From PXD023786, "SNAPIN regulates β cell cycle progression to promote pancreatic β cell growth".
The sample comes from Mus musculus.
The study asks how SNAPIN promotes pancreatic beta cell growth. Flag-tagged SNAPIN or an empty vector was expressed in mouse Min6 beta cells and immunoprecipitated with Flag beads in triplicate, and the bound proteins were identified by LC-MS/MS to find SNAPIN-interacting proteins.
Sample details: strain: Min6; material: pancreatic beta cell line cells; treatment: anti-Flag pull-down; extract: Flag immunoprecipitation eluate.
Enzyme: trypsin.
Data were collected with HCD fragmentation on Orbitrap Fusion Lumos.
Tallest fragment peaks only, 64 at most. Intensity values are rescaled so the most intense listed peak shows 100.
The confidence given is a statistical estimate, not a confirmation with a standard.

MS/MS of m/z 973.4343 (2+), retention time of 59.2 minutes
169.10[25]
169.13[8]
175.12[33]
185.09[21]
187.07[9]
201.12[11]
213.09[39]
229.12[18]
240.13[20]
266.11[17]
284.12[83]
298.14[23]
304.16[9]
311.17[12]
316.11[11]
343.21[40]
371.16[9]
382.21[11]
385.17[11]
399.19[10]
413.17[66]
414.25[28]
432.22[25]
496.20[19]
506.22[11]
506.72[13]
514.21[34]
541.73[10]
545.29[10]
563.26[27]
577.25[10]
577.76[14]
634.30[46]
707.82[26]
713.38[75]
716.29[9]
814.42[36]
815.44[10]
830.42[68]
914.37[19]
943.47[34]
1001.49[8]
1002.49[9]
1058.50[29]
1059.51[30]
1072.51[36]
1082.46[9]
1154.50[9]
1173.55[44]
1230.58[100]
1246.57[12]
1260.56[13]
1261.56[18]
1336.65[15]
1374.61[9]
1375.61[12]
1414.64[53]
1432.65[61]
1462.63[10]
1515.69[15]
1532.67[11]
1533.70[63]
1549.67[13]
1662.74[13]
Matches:
1) DPAETW[Oxidation]GTEETPAMAPAR | very strong, 99%
Chemical formula: C82H124N22O31S
Precursor mass error: +0.9 ppm
From protein: Biogenesis of lysosome-related organelles complex 1 subunit 3 (Bloc1s3, Q5U5M8)
Position in protein: 82-99
Species: Mus musculus
Matched peaks: 1230.58 is y12, 284.12 is b3, 713.38 is y7, 413.17 is b4, 1533.70 is y14, 1432.65 is y13, 1414.64 is y13-H2O, 1173.55 is y11, 343.21 is y3, 213.09 is b2, 1072.51 is y10, 814.42 is y8, 943.47 is y9, 514.21 is b5, 175.12 is y1, 414.25 is y4, 707.82 is y13-H2O²⁺, 169.10 is internal-PA, 298.14 is internal-PAE, 185.09 is a2, 240.13 is internal-APA, 496.20 is b5-H2O, 266.11 is b3-H2O, 1515.69 is y14-H2O, 1662.74 is y15, 385.17 is a4, 399.19 is internal-PAET, 545.29 is y5, 716.29 is b6
Likely interfering peptide: VEGEESPADPAAAAASSNSDGGNPVAMQER/3 at m/z 972.10, with 229.12 is b2, 304.16 is y2, 432.22 is y3, 563.26 is y4, 634.30 is y5, 830.42 is y7, 914.37 is b9, 1058.50 is y10, 1082.46 is b11, 1260.56 is y12, 1374.61 is y13